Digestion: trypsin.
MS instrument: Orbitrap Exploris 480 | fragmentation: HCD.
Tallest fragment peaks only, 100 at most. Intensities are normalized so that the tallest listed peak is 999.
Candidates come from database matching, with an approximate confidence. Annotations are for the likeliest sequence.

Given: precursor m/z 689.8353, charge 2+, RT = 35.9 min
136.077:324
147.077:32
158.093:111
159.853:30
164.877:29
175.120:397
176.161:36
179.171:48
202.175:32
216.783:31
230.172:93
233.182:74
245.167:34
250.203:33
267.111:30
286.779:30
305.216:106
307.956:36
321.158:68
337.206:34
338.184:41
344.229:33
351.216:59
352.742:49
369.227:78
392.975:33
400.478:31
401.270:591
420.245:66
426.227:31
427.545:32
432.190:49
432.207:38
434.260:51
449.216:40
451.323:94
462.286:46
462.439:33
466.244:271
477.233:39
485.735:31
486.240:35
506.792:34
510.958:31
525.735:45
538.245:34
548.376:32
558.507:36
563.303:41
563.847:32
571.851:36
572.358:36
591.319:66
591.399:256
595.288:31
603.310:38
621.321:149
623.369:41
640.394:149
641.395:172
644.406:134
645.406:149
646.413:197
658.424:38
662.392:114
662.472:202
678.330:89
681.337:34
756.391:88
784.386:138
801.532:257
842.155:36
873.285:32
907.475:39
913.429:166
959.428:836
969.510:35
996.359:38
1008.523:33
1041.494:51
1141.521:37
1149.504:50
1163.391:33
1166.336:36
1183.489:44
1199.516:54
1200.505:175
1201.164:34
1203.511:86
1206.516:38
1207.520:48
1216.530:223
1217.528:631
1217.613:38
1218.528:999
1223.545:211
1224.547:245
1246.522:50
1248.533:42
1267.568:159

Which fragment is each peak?
136.077  imm(Y)
158.093  y1-NH3
175.120  y1
305.216  tag ion
321.158  y2-NH3
338.184  y2
420.245  b1
449.216  y3-NH3
466.244  y3
595.288  y4
603.310  b4-H2O
621.321  b4
756.391  a5
784.386  b5
913.429  b6
959.428  y8
1041.494  b7

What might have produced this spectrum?
(+304.21)-DGGSYEQYR
Confidence: high, 99%